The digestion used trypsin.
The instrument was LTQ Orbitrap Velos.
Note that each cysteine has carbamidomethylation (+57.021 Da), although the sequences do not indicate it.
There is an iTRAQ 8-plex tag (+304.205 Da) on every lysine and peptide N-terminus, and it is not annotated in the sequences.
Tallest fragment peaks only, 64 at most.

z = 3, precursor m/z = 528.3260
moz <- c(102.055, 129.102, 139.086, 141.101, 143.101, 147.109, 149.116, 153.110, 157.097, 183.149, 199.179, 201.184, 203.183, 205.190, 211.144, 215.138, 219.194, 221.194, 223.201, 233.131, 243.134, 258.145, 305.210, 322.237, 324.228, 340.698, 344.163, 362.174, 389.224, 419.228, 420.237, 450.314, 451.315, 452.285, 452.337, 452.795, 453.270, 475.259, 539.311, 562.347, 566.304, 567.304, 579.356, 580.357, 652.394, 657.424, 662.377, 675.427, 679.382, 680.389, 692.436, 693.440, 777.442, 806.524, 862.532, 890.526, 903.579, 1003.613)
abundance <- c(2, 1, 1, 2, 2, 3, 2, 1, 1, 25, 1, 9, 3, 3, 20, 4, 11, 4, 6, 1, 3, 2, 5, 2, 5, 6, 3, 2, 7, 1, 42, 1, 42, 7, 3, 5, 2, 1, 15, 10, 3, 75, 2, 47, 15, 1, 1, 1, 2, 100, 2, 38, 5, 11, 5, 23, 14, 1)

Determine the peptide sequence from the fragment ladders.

A precursor at m/z 528.3260 with charge 3+ means a neutral mass of 1581.956 Da.

The y series is read from the C-terminus and starts from water plus a proton (19.018):
y1 451.315: +432.297 = K(+304.21)
y2 580.357: +129.042 = E
y3 693.440: +113.083 = L/I
y4 806.524: +113.084 = L/I
y5 903.579: +97.055 = P
Going from the last y ion to the whole peptide (MH+): 679.38 = an unread stretch

Series: b; read from: N-terminus; start: a proton (1.007):
b1 420.237: +419.230 = D with the terminal +304.21
b2 567.304: +147.067 = F
b3 680.389: +113.085 = L/I
b4 777.442: +97.053 = P
b5 890.526: +113.084 = L/I
b6 1003.613: +113.087 = L/I
Final b -> MH+ less water: 561.34 = a mass that would fit E + K(+304.21)

DFLPLLEK is the matched peptide, and its calculated mass is 1581.959 Da. Telling L from I takes more than these masses.

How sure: 0.99
Peak annotations:
680.389 → b3
567.304 → b2
580.357 → y2
420.237 → b1
451.315 → y1
693.440 → y3
183.149 → LP-CO internal
890.526 → b5
211.144 → LP internal
539.311 → a2
652.394 → a3
903.579 → y5
806.524 → y4
562.347 → y2-H2O
777.442 → b4
305.210 → tag ion
862.532 → a5
324.228 → LPL internal
215.138 → LE-CO internal
243.134 → LE internal
102.055 → imm. E
453.270 → PLLE internal
1003.613 → b6
662.377 → b3-H2O
675.427 → y3-H2O